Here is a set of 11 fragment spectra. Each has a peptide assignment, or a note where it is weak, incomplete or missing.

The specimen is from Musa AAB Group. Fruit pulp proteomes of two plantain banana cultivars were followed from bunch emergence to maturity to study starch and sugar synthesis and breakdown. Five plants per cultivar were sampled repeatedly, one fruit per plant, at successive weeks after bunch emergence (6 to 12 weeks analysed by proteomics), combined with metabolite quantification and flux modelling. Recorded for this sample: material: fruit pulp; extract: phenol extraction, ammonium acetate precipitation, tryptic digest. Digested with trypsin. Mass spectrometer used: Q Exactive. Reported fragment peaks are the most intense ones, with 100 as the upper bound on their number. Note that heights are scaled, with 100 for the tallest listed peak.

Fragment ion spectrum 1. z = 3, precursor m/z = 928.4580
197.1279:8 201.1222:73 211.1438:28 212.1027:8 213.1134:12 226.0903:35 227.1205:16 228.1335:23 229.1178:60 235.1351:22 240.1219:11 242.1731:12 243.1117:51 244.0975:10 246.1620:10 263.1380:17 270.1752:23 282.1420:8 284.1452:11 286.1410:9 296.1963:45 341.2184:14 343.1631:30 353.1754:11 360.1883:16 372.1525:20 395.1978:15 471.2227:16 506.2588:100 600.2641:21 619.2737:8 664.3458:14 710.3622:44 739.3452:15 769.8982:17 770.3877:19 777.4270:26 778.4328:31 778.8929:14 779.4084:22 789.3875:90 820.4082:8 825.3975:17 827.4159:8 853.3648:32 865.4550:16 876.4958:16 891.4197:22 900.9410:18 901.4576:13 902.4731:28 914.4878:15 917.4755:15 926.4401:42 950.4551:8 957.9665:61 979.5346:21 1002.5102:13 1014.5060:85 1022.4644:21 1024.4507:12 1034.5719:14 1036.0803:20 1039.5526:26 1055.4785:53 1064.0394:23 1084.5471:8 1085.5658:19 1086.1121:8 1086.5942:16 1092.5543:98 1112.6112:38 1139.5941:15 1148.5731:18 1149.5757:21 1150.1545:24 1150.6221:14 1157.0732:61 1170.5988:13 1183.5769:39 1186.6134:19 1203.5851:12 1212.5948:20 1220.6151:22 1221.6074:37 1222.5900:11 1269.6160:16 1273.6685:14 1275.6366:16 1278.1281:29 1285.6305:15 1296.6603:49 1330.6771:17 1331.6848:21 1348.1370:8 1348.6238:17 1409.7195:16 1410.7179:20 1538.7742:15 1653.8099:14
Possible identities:
1. VENQEGVINFDEILKETDSFMVAR	0.99
Mass error: +1.4 ppm; Bonds covered: 18 of 23; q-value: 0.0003
Assignments: y6 at 710.3622; y7 at 825.3975; y8 at 926.4401; y9 at 1055.4785; y10 at 1183.5769; y11 at 1296.6603; y12 at 1409.7195; y13 at 1538.7742; y13^2 at 769.8982; y14 at 1653.8099; y14^2 at 827.4159; y15^2 at 900.9410; y16^2 at 957.9665; y17^2 at 1014.5060; y18^2 at 1064.0394; y19^2 at 1092.5543; y20^2 at 1157.0732; y22^2 at 1278.1281; b2 at 229.1178; b3 at 343.1631; b4 at 471.2227; b5 at 600.2641; b22^2 at 1269.6160; y20-NH3^2 at 1148.5731; y21-NH3^2 at 1212.5948; a2 at 201.1222; EGV internal at 286.1410; ENQ internal at 372.1525; y12+i at 1410.7179

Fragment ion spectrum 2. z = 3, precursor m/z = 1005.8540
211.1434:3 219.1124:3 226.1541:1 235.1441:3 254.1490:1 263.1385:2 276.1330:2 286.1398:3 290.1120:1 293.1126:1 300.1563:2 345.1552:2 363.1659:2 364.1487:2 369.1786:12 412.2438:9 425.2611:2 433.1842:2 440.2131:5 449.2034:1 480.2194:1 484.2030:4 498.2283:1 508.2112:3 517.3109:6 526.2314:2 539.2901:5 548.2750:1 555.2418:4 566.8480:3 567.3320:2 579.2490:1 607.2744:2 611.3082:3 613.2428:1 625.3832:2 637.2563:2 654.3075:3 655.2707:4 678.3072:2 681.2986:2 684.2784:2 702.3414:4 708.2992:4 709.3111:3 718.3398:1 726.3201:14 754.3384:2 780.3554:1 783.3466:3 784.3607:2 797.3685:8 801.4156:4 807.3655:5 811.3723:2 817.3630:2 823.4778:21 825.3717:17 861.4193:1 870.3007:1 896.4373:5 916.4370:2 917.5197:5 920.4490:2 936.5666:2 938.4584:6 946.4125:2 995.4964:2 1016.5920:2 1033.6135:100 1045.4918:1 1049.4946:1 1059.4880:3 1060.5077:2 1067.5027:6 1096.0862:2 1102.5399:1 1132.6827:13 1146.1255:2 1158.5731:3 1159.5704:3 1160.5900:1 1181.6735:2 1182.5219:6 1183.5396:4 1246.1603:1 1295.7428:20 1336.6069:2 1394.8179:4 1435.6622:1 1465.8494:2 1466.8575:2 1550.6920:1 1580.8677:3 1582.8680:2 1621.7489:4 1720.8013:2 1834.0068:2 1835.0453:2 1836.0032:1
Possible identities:
1. AFGSYEAVLEDPGVDAVYVPLPTSLHLR	0.99
Mass error: +0.4 ppm; Bonds covered: 21 of 27; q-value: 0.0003
Assignments: y3 at 425.2611; y5 at 625.3832; y7 at 823.4778; y7^2 at 412.2438; y8 at 936.5666; y9 at 1033.6135; y9^2 at 517.3109; y10 at 1132.6827; y10^2 at 566.8480; y11 at 1295.7428; y12 at 1394.8179; y13 at 1465.8494; y14 at 1580.8677; y17 at 1834.0068; y17^2 at 917.5197; y20^2 at 1096.0862; b2 at 219.1124; b3 at 276.1330; b4 at 363.1659; b5 at 526.2314; b6 at 655.2707; b7 at 726.3201; b8 at 825.3717; b9 at 938.4584; b10 at 1067.5027; b11 at 1182.5219; b13 at 1336.6069; b14 at 1435.6622; b15 at 1550.6920; b16 at 1621.7489; b17 at 1720.8013; y9-NH3 at 1016.5920; b4-H2O at 345.1552; b5-H2O at 508.2112; b6-H2O at 637.2563; b7-H2O at 708.2992; b8-H2O at 807.3655; b9-H2O at 920.4490; b10-H2O at 1049.4946; PL internal at 211.1434; VY-CO internal at 235.1441; PGV internal at 254.1490; VY internal at 263.1385; VDA internal at 286.1398; YE internal at 293.1126; EAV internal at 300.1563; YEA internal at 364.1487; DPGV internal at 369.1786; PGVDA internal at 440.2131; DAVY internal at 449.2034; y13+i at 1466.8575

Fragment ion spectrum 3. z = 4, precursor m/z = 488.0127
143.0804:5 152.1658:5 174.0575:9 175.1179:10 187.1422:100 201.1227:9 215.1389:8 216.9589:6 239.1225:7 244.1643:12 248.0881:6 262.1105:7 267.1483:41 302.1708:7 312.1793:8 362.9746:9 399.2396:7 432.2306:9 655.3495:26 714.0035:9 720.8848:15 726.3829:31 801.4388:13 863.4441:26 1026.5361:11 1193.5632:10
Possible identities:
1. TLFFTSLLYHATLEHR	0.90
Mass error: +0.5 ppm; Bonds covered: 7 of 15; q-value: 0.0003
Assignments: y1 at 175.1179; y2 at 312.1793; y5 at 655.3495; y6 at 726.3829; y7 at 863.4441; y7^2 at 432.2306; y12^2 at 720.8848; b2 at 215.1389; a2 at 187.1422; SL internal at 201.1227; TSL internal at 302.1708

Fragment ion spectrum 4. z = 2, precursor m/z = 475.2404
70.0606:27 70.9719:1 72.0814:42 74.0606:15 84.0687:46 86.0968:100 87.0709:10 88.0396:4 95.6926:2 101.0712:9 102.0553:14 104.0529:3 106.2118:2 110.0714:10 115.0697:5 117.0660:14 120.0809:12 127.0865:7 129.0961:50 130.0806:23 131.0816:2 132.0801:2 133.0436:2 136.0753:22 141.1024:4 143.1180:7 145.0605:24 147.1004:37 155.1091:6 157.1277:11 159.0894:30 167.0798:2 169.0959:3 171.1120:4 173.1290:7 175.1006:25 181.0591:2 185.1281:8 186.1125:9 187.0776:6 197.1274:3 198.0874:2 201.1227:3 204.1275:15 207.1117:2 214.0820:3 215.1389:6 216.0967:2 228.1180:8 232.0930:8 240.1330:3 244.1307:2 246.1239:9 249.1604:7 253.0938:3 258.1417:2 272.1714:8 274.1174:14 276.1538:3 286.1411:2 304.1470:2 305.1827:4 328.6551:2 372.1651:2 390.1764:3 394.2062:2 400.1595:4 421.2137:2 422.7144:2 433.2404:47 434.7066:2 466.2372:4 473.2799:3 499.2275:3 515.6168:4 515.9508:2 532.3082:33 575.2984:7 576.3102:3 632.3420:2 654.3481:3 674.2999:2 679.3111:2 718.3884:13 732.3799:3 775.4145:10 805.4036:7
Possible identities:
1. SGSWVGATGK	0.99
Mass error: -0.3 ppm; Bonds covered: 5 of 9; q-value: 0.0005
Assignments: y3 at 305.1827; y5 at 433.2404; y6 at 532.3082; y7 at 718.3884; b2 at 145.0605; b3 at 232.0930; y6-NH3^2 at 258.1417; y8-H2O^2 at 394.2062; y9-H2O^2 at 422.7144; b3-H2O at 214.0820; b4-H2O at 400.1595; b5-H2O at 499.2275; a2 at 117.0660; precursor-H2O^2 at 466.2372; Imm-V at 72.0814; Imm-T at 74.0606; Imm-W at 159.0894

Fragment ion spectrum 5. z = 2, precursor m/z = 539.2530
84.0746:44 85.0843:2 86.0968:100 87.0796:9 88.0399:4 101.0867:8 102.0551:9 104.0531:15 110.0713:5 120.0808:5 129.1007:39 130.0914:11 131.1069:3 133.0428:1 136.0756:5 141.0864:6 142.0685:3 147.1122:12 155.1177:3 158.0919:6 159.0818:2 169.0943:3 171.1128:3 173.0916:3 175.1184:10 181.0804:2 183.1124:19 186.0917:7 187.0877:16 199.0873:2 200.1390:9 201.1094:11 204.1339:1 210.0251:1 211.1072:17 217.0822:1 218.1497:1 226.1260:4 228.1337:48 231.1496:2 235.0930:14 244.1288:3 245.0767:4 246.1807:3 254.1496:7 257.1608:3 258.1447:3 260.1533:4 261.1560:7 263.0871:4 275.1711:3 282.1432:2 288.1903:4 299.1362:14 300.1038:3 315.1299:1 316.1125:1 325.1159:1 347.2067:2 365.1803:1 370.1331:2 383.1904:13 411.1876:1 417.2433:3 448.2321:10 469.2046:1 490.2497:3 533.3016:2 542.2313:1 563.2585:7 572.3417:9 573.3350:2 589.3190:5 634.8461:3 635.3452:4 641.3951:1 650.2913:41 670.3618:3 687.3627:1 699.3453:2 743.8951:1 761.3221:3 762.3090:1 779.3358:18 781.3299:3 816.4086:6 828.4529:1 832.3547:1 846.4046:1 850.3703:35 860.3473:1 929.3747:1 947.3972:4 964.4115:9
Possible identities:
1. LNAESDC(cam)LR	0.99
Mass error: -0.6 ppm; Bonds covered: 7 of 8; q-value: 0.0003
Assignments: y1 at 175.1184; y3 at 448.2321; y4 at 563.2585; y5 at 650.2913; y6 at 779.3358; y7 at 850.3703; y8 at 964.4115; b2 at 228.1337; y1-NH3 at 158.0919; y6-H2O at 761.3221; y6-NH3 at 762.3090; y7-H2O at 832.3547; b2-NH3 at 211.1072; b3-NH3 at 282.1432; b4-NH3 at 411.1876; a2 at 200.1390; ES internal at 217.0822; NAE internal at 315.1299; Imm-L/I at 86.0968; Imm-D at 88.0399; Imm-E at 102.0551; Imm-C(cam) at 133.0428

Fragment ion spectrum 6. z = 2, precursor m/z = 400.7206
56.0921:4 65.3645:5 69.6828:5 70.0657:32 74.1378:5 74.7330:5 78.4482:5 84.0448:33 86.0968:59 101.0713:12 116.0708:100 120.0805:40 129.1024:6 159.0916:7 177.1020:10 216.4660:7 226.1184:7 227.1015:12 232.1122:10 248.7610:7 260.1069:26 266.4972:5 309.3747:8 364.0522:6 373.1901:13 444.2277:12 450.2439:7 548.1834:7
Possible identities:
1. C(cam)VLALQP	0.98
Mass error: +0.5 ppm; Bonds covered: 4 of 6; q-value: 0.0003
Assignments: y1 at 116.0708; b2 at 260.1069; b3 at 373.1901; b4 at 444.2277; y2-H2O at 226.1184; y2-NH3 at 227.1015; a2 at 232.1122; Imm-P at 70.0657; Imm-Q-NH3 at 84.0448; Imm-L/I at 86.0968; Imm-Q at 101.0713

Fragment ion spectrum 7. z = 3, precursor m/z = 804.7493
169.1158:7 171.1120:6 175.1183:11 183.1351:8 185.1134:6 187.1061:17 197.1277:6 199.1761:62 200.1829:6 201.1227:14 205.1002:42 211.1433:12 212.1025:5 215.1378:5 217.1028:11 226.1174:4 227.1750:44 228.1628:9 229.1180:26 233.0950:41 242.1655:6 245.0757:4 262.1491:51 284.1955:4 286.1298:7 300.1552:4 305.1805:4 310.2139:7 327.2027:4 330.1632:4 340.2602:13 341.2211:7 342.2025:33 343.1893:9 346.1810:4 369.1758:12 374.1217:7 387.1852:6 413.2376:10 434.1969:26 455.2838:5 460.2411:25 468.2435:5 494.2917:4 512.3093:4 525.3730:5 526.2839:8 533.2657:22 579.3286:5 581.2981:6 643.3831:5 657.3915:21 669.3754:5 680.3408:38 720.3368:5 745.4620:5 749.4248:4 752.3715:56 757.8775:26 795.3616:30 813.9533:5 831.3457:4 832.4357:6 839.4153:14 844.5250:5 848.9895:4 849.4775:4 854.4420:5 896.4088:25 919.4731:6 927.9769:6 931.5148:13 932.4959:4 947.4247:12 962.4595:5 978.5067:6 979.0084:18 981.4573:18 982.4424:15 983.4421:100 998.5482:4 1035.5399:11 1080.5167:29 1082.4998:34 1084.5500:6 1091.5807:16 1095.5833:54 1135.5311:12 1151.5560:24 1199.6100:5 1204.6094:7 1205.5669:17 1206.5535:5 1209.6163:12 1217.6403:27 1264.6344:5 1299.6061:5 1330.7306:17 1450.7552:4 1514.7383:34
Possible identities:
1. LKGILGYVEEDLVSTDFVGDSR	0.99
Mass error: +1.7 ppm; Bonds covered: 14 of 21; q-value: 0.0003
Assignments: y1 at 175.1183; y2 at 262.1491; y4 at 434.1969; y5 at 533.2657; y6 at 680.3408; y7 at 795.3616; y8 at 896.4088; y9 at 983.4421; y10 at 1082.4998; y13^2 at 720.3368; b5 at 525.3730; b7 at 745.4620; b8 at 844.5250; b11 at 1217.6403; b12 at 1330.7306; b11-H2O at 1199.6100; GIL internal at 284.1955; EED internal at 374.1217

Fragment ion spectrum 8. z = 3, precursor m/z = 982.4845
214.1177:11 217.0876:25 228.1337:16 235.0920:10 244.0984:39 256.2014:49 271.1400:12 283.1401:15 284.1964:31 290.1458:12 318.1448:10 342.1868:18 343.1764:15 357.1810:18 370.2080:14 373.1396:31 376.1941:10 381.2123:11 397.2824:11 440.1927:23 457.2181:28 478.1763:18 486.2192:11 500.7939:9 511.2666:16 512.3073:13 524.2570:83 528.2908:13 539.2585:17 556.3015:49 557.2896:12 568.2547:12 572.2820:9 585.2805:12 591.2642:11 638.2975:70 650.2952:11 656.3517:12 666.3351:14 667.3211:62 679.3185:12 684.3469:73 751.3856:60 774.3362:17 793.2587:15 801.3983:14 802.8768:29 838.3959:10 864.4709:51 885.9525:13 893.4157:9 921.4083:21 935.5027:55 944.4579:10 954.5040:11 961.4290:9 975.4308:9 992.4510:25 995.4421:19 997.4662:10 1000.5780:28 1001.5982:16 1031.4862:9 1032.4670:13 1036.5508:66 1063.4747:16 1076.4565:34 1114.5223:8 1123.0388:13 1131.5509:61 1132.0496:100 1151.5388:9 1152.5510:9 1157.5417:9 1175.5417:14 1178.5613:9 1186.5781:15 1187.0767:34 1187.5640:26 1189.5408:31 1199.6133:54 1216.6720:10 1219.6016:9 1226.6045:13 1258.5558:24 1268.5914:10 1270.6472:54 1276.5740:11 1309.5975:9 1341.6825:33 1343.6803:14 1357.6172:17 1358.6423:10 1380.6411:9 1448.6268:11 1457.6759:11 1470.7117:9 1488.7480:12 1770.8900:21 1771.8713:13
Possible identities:
1. WGVNVQPYSGSPANFAAYTALLNPHDR	0.50
2. WGVNVQPYSGSPANFAAYTAILNPHDR	0.50
The I/L forms fit the peaks equally well.
Assignments, assuming the first: y2 at 290.1458; y4 at 524.2570; y5 at 638.2975; y6 at 751.3856; y6^2 at 376.1941; y7 at 864.4709; y8 at 935.5027; y9 at 1036.5508; y10 at 1199.6133; y11 at 1270.6472; y12 at 1341.6825; y13 at 1488.7480; y16 at 1770.8900; y16^2 at 885.9525; y21^2 at 1131.5509; b3 at 343.1764; b4 at 457.2181; b6 at 684.3469; b8 at 944.4579; b9 at 1031.4862; b11 at 1175.5417; b14 at 1457.6759; y21-NH3^2 at 1123.0388; y22-H2O^2 at 1186.5781; y22-NH3^2 at 1187.0767; b4-NH3 at 440.1927; b5-NH3 at 539.2585; b6-H2O at 666.3351; b6-NH3 at 667.3211; b11-H2O at 1157.5417; a6 at 656.3517; VN internal at 214.1177; VQ internal at 228.1337; GVN internal at 271.1400; PAN internal at 283.1401; GVNV internal at 370.2080; PANFAA internal at 572.2820; y21^2+i at 1132.0496

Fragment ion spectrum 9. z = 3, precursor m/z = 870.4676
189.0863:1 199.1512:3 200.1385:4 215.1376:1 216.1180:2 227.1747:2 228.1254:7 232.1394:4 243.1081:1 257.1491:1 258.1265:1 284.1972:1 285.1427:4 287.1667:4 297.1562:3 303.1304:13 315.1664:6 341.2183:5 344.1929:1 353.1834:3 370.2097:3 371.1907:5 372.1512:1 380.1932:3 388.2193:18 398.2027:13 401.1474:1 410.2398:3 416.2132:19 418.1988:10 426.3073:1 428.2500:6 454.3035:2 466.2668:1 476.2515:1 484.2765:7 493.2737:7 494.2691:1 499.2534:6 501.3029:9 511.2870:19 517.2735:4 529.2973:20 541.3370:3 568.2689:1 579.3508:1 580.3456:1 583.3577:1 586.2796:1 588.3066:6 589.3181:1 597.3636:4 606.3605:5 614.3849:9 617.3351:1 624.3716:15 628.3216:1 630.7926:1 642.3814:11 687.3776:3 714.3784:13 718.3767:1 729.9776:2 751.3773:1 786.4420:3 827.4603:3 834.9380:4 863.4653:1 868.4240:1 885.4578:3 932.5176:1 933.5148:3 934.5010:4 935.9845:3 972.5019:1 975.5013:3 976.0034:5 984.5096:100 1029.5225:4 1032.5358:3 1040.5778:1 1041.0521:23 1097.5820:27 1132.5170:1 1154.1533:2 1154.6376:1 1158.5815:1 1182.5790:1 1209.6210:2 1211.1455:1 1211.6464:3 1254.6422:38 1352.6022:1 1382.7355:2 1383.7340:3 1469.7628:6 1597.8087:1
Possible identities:
1. TSGGILLPTTAQSKPQGGEVVAVGEGR	0.99
Mass error: -0.4 ppm; Bonds covered: 20 of 26; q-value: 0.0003
Assignments: y2 at 232.1394; y4 at 418.1988; y5 at 517.2735; y6 at 588.3066; y7 at 687.3776; y7^2 at 344.1929; y8 at 786.4420; y10 at 972.5019; y11 at 1029.5225; y13 at 1254.6422; y14 at 1382.7355; y15 at 1469.7628; y16 at 1597.8087; y17^2 at 834.9380; y18^2 at 885.4578; y19^2 at 935.9845; y20^2 at 984.5096; y21^2 at 1041.0521; y22^2 at 1097.5820; y23^2 at 1154.1533; y25^2 at 1211.1455; b2 at 189.0863; b4 at 303.1304; b5 at 416.2132; b6 at 529.2973; b7 at 642.3814; y5-H2O at 499.2534; y20-H2O^2 at 975.5013; y20-NH3^2 at 976.0034; y21-NH3^2 at 1032.5358; b5-H2O at 398.2027; b6-H2O at 511.2870; b7-H2O at 624.3716; b26-NH3^2 at 1209.6210; a5 at 388.2193; a6 at 501.3029; a7 at 614.3849; IL internal at 227.1747; QGG internal at 243.1081; GIL internal at 284.1972; SGGI internal at 315.1664; GGIL internal at 341.2183; PTTA internal at 371.1907; QGGE internal at 372.1512; PQGGEV internal at 568.2689; PTTAQS internal at 586.2796; y25^2+i at 1211.6464

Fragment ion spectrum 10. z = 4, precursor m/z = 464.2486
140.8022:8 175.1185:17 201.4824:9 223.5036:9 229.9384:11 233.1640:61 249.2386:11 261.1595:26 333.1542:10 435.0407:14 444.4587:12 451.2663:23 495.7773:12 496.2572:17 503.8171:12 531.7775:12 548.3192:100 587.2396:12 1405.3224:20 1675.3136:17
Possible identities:
1. LFILDHHDALMPYLR	0.90
Mass error: -0.3 ppm; Bonds covered: 6 of 14; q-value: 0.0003
Assignments: y1 at 175.1185; y3 at 451.2663; y4 at 548.3192; b2 at 261.1595; b8^2 at 496.2572; b9^2 at 531.7775; a2 at 233.1640

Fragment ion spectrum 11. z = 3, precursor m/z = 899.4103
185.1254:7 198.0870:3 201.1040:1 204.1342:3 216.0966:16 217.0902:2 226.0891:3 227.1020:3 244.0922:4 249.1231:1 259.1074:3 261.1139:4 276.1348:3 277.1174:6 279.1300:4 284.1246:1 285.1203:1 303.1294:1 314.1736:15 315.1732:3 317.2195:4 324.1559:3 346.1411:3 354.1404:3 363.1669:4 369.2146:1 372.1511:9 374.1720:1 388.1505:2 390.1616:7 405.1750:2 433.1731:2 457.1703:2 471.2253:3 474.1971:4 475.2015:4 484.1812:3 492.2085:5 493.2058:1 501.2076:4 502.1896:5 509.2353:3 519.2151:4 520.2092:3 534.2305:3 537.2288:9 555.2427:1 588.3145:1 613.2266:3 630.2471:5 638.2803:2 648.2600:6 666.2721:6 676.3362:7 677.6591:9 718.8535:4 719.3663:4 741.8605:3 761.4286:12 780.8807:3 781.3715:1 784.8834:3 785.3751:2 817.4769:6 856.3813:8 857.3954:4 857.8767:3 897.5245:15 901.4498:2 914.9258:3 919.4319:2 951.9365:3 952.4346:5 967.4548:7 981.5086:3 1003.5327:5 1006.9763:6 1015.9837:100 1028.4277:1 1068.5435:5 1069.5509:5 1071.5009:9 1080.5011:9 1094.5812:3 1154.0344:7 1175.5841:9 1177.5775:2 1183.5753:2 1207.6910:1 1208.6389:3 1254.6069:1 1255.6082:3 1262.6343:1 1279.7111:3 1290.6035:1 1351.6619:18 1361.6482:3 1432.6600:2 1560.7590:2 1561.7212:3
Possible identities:
1. SSSQFEPPEFGAAADGDADRNMVLGK	0.99
Mass error: -3.5 ppm; Bonds covered: 12 of 25; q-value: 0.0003
Assignments: y2 at 204.1342; y3 at 317.2195; y7 at 817.4769; y9 at 1003.5327; y11 at 1175.5841; y12 at 1290.6035; y13 at 1361.6482; y16 at 1560.7590; y16^2 at 780.8807; y19^2 at 967.4548; y20^2 at 1015.9837; y21^2 at 1080.5011; y22^2 at 1154.0344; b4 at 390.1616; b5 at 537.2288; b6 at 666.2721; y20-H2O^2 at 1006.9763; y21-H2O^2 at 1071.5009; b3-H2O at 244.0922; b4-H2O at 372.1511; b5-H2O at 519.2151; b5-NH3 at 520.2092; b6-H2O at 648.2600; a5 at 509.2353; a6 at 638.2803; SQ-H2O internal at 198.0870; SQ internal at 216.0966; EP internal at 227.1020; FE-CO internal at 249.1231; FE-H2O internal at 259.1074; QF internal at 276.1348; FE internal at 277.1174; SSQ-H2O internal at 285.1203; SSQ internal at 303.1294; EPP internal at 324.1559; SQF internal at 363.1669; FEP internal at 374.1720; QFE internal at 405.1750; FEPP internal at 471.2253; SQFE internal at 492.2085